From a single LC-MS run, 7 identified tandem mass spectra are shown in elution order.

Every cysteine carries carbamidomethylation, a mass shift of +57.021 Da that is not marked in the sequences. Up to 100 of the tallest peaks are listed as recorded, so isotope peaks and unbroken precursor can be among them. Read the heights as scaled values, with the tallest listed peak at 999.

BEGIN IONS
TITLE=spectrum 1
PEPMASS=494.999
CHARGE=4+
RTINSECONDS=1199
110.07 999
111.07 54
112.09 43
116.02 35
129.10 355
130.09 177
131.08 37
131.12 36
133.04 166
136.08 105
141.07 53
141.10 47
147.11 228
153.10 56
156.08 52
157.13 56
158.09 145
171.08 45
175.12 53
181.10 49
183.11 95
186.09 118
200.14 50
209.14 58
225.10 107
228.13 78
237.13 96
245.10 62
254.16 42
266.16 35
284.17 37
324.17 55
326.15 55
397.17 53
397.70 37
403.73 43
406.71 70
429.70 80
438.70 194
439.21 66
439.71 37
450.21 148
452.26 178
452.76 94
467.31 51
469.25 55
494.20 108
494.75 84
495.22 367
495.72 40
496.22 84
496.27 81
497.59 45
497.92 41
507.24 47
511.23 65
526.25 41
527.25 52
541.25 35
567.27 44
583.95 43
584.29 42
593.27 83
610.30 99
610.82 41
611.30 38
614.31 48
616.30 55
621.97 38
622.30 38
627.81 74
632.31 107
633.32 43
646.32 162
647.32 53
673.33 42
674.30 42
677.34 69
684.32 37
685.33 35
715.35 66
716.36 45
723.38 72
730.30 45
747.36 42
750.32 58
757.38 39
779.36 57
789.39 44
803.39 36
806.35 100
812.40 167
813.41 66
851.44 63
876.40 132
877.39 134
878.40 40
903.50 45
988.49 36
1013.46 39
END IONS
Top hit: INATSHVIQHPM[+15.9949]YGAGHK
Assignment confidence: very strong
Peak assignments:
ion	m/z
y1+	147.11
y2+	284.17
y5+	469.25
y6+	632.31
y7+	779.36
y8+	876.40
y8++	438.70
y9+	1013.46
y9++	507.24
y11++	627.81
y12++	677.34
y13+++	497.59
y14++	789.39
y16+++	583.95
y17+++	621.97
b2+	228.13
b7+	723.38
b12++	673.33
y1-H2O+	129.10
y1-NH3+	130.09
y2-H2O+	266.16
y3-NH3+	324.17
y7-CH4SO+	715.35
y8-CH4SO+	812.40
y8-CH4SO++	406.71
y14-CH4SO++	757.38
a2+	200.14
int GAG	186.09
int TSH	326.15
immonium H	110.07
immonium Y	136.08
immonium H 13C	111.07
y8++ 13C	439.21
y8++ 13C2	439.71
y13+++ 13C	497.92
y17+++ 13C	622.30
y6+ 13C	633.32
y7-CH4SO+ 13C	716.36
y8-CH4SO+ 13C	813.41

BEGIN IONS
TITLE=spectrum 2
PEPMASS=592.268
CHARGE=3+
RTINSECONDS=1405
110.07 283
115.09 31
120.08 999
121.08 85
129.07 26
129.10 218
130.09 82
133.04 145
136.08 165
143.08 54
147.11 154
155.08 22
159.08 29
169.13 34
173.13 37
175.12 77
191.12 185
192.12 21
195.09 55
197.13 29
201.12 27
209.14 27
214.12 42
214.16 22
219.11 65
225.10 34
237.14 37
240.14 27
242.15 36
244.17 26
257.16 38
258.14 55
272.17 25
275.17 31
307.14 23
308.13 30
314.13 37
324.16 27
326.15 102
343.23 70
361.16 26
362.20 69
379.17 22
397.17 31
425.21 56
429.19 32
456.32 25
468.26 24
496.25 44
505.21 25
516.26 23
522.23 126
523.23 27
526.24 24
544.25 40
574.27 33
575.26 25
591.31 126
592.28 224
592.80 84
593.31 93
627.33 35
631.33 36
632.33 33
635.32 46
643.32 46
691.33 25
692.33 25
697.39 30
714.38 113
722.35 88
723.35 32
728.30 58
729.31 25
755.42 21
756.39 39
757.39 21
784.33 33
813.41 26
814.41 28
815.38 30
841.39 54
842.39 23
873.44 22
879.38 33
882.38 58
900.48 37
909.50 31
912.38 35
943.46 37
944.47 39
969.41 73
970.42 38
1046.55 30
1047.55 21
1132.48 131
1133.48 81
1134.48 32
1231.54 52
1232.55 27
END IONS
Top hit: FATSHVYSCSLCSQK
Assignment confidence: very strong
Peak assignments:
ion	m/z
y1+	147.11
y2+	275.17
y3+	362.20
y4+	522.23
y5+	635.32
y6+	722.35
y7+	882.38
y8+	969.41
y9+	1132.48
y10+	1231.54
b2+	219.11
b5+	544.25
b6+	643.32
y1-H2O+	129.10
y1-NH3+	130.09
y2-H2O+	257.16
y2-NH3+	258.14
y4-NH3+	505.21
b5-H2O+	526.24
a2+	191.12
a5+	516.26
int SL-CO	173.13
int SL	201.12
int HV-CO	209.14
int SH	225.10
int HV	237.14
int TSH-H2O	308.13
int SHV	324.16
int TSH	326.15
int CSL	361.16
int TSHV	425.21
immonium H	110.07
immonium F	120.08
immonium C(cam)	133.04
immonium Y	136.08
immonium F 13C	121.08
a2+ 13C	192.12
y4+ 13C	523.23
y6+ 13C	723.35
y8+ 13C	970.42
y9+ 13C	1133.48
y9+ 13C2	1134.48
y10+ 13C	1232.55

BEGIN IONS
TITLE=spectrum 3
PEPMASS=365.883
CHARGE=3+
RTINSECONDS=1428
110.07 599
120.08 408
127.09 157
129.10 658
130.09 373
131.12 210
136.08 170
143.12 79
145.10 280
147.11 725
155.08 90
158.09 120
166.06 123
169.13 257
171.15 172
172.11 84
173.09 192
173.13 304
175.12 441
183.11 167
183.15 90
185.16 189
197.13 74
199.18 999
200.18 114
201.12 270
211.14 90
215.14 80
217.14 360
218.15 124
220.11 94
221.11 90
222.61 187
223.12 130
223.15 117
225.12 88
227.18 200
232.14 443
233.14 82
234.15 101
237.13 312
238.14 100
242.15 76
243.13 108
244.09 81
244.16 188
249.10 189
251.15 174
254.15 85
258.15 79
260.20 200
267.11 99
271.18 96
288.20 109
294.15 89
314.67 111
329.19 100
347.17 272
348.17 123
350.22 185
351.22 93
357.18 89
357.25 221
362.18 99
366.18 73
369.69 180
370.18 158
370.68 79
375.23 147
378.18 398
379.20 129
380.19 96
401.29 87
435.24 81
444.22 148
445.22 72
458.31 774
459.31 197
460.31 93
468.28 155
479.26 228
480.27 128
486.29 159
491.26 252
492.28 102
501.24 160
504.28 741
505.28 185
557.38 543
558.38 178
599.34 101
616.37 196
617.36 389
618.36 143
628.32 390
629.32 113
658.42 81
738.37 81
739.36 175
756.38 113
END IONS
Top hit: ILLQHICAK
Assignment confidence: very strong
Peak assignments:
ion	m/z
y1+	147.11
y2+	218.15
y3+	378.18
y4+	491.26
y5+	628.32
y5++	314.67
y6+	756.38
y7++	435.24
b2+	227.18
y1-H2O+	129.10
y1-NH3+	130.09
y2-NH3+	201.12
y6-NH3+	739.36
y6-NH3++	370.18
a2+	199.18
immonium H	110.07
a2+ 13C	200.18
y6-NH3++ 13C	370.68
y5+ 13C	629.32
Looks chimeric with: VHIEIGPDGR, 3+, precursor 364.86. Ions: y1+ 175.12, y2+ 232.14, b2+ 237.13, y3+ 347.17, b3+ 350.22, y4+ 444.22, b4+ 479.26, y5+ 501.24

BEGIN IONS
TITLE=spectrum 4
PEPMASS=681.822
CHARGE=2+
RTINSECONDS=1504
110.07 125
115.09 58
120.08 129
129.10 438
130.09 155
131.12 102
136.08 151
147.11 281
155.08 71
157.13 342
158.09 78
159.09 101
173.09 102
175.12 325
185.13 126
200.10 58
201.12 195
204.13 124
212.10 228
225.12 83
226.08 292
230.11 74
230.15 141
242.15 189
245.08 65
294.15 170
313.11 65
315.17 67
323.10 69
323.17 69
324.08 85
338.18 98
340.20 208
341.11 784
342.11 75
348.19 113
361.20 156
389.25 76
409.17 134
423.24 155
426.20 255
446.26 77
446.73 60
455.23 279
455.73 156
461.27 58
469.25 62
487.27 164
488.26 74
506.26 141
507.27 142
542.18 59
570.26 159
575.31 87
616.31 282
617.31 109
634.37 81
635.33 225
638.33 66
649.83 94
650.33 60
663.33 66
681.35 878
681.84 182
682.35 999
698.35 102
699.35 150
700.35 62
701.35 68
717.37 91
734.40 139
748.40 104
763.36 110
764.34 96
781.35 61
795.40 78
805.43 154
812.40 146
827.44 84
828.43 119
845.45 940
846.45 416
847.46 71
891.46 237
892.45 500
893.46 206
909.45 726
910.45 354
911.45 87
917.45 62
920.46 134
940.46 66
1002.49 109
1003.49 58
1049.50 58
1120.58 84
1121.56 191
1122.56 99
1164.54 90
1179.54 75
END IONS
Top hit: [-17.0265]-QNDIPNKFEM[+15.9949]K
Assignment confidence: very strong
Peak assignments:
ion	m/z
y1+	147.11
y2+	294.15
y4+	570.26
y5+	698.35
y6+	812.40
y7+	909.45
y7++	455.23
b2+	226.08
b3+	341.11
b8+	940.46
y1-H2O+	129.10
y1-NH3+	130.09
y2-CH4SO+	230.15
y4-CH4SO+	506.26
y6-CH4SO+	748.40
y7-CH4SO+	845.45
b3-H2O+	323.10
b3-NH3+	324.08
a3+	313.11
precursor-CH4SO++	649.83
int PNK	340.20
int PNKF	487.27
int PNKFE	616.31
immonium F	120.08
b3+ 13C	342.11
y7++ 13C	455.73
int PNKFE 13C	617.31
precursor-CH4SO++ 13C	650.33
y7-CH4SO+ 13C	846.45
y7-CH4SO+ 13C2	847.46
y7+ 13C	910.45
y7+ 13C2	911.45

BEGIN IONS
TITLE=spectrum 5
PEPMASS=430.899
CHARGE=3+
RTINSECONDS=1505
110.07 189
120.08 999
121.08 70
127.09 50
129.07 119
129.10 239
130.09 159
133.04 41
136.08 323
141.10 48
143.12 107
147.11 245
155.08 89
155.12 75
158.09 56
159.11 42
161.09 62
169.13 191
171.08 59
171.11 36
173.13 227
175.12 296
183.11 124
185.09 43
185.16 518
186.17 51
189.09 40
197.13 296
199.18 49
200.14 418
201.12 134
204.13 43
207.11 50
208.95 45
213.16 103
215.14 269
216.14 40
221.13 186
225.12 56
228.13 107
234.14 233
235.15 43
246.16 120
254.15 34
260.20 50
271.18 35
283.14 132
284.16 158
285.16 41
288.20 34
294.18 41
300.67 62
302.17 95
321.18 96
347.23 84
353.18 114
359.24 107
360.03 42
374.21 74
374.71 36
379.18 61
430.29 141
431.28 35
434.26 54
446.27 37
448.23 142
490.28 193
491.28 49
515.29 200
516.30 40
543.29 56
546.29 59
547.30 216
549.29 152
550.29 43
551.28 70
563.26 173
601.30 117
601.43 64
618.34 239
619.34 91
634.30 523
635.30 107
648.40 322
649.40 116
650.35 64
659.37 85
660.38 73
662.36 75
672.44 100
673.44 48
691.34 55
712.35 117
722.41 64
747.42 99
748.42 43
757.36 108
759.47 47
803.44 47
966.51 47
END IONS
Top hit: AGPVYSHTLAFK
Assignment confidence: very strong
Peak assignments:
ion	m/z
y1+	147.11
y2+	294.18
y3++	183.11
y7+	803.44
y8+	966.51
b2+	129.07
y1-H2O+	129.10
y1-NH3+	130.09
int GPV	254.15
immonium H	110.07
immonium F	120.08
immonium Y	136.08
immonium F 13C	121.08

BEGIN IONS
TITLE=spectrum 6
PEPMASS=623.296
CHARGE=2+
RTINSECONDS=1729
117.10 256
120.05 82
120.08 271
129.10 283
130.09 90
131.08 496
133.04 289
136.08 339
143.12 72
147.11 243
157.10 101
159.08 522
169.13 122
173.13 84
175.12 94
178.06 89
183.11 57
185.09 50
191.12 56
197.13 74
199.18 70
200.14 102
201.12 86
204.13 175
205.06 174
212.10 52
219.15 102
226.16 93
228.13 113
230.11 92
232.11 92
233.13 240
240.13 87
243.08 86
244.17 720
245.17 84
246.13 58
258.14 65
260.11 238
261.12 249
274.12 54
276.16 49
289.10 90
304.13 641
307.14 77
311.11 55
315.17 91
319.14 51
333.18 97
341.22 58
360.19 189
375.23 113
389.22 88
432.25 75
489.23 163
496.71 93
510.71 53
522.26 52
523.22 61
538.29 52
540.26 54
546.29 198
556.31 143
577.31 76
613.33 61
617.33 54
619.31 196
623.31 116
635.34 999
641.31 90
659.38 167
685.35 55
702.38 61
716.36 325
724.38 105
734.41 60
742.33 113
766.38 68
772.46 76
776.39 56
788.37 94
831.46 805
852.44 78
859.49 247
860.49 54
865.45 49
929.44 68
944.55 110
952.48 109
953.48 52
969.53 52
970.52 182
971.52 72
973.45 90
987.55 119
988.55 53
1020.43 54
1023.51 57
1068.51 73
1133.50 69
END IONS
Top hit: SAASYM[+15.9949]LFDPK
Assignment confidence: very strong
Peak assignments:
ion	m/z
y1+	147.11
y2+	244.17
y6+	766.38
y7+	929.44
b2+	159.08
b3+	230.11
y1-H2O+	129.10
y1-NH3+	130.09
y2-H2O+	226.16
y4-NH3+	489.23
y6-CH4SO+	702.38
y7-CH4SO+	865.45
y8-CH4SO+	952.48
y9-CH4SO+	1023.51
b3-H2O+	212.10
a2+	131.08
int M[+15.9949]LFD	523.22
immonium F	120.08
immonium Y	136.08
y2+ 13C	245.17
y8-CH4SO+ 13C	953.48
Looks chimeric with: VCQSLINVEGK, 2+, precursor 623.83. Ions: y2+ 204.13, b2+ 260.11, y3+ 333.18, y4+ 432.25, y5+ 546.29, y6+ 659.38, y7+ 772.46, y8+ 859.49, y9+ 987.55

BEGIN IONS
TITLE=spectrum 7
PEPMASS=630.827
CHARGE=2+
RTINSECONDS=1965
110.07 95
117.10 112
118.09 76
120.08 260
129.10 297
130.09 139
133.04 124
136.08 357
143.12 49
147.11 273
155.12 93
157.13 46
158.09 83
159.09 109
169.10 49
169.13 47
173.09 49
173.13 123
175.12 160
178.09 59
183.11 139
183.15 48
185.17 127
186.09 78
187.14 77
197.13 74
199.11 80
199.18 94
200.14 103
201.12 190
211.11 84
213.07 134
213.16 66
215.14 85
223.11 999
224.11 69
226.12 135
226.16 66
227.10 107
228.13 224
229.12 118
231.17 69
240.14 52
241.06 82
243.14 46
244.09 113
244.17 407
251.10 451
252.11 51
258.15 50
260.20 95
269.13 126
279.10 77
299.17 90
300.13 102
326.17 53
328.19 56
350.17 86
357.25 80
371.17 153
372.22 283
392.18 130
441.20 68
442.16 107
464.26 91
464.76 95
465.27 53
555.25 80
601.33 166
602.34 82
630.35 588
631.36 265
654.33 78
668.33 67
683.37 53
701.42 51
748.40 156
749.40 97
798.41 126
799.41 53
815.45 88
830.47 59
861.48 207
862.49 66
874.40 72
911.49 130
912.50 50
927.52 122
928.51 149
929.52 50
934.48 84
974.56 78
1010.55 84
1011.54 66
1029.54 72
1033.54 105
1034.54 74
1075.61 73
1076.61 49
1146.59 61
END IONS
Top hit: SYVIDYYLPK
Assignment confidence: very strong
Peak assignments:
ion	m/z
y1+	147.11
y2+	244.17
y3+	357.25
y6+	798.41
y7+	911.49
y8+	1010.55
b2+	251.10
b3+	350.17
y1-H2O+	129.10
y1-NH3+	130.09
y2-H2O+	226.16
a2+	223.11
int VID	328.19
int IDY	392.18
int DYY	442.16
int IDYY	555.25
immonium Y	136.08
a2+ 13C	224.11
b2+ 13C	252.11
y7+ 13C	912.50
Looks chimeric with: NATLLFPESIR, 2+, precursor 630.85. Ions: y1+ 175.12, b2+ 186.09, y5+ 601.33, y6+ 748.40, y7+ 861.48, y8+ 974.56, y9+ 1075.61

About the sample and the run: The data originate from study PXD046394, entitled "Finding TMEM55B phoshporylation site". Species of origin: Homo sapiens. Cleaved with trypsin. Spectra were acquired by HCD fragmentation; the instrument was Orbitrap Fusion Lumos.